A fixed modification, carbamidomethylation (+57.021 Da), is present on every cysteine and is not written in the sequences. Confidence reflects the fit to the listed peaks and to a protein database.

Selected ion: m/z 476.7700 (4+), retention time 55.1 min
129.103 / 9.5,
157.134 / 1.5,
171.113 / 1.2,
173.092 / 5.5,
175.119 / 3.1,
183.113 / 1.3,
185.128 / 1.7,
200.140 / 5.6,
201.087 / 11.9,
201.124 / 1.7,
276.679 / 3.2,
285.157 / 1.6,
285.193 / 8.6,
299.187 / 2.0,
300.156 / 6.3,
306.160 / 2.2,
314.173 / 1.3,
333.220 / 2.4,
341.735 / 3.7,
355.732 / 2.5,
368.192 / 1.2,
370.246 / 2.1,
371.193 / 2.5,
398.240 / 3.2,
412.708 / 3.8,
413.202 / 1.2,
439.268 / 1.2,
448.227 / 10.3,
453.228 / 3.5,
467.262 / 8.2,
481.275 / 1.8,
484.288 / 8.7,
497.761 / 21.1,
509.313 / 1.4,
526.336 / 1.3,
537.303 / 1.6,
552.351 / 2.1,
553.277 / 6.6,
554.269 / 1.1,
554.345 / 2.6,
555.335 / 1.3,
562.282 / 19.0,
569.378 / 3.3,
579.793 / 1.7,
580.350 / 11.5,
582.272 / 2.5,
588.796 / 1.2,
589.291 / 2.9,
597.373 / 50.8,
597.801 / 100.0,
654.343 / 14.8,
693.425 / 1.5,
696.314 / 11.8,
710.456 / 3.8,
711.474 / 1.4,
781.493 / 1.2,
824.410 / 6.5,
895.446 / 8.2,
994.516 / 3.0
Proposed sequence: AKVANIIAEVAKNEFMR (0.90)
Calculated monoisotopic mass: 1903.0350 Da
Error: +8.4 ppm
Intensity explained: 88%
Neutral mass: 1903.051 Da
Order not shown by the fragments: A1-K2, V3-A4
Interpreted peaks:
internal IA-CO: 157.13
internal VA: 171.11
internal AE-CO: 173.09
y1: 175.12
b2-NH3: 183.11
internal IA: 185.13
b2: 200.14
internal AE: 201.09
internal VAN: 285.16
b6(2+): 299.19
internal AEV: 300.16
y2: 306.16
internal IAE: 314.17
b7(2+): 355.73
b4: 370.25
internal AEVA: 371.19
internal VANI: 398.24
y6(2+): 412.71
y7(2+): 448.23
y3: 453.23
b5-NH3: 467.26
b5: 484.29
y8(2+): 497.76
y9-H2O(2+): 553.28
y9(2+): 562.28
a6: 569.38
b6-NH3: 580.35
y4: 582.27
y10-H2O(2+): 588.80
y10-NH3(2+): 589.29
b6: 597.37
y10(2+): 597.80
y11(2+): 654.34
b7-NH3: 693.43
y5: 696.31
b7: 710.46
b8: 781.49
y6: 824.41
y7: 895.45
y8: 994.52

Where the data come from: The analysed material came from Homo sapiens. Enzyme used for proteolysis: trypsin. Fragmentation was done with HCD.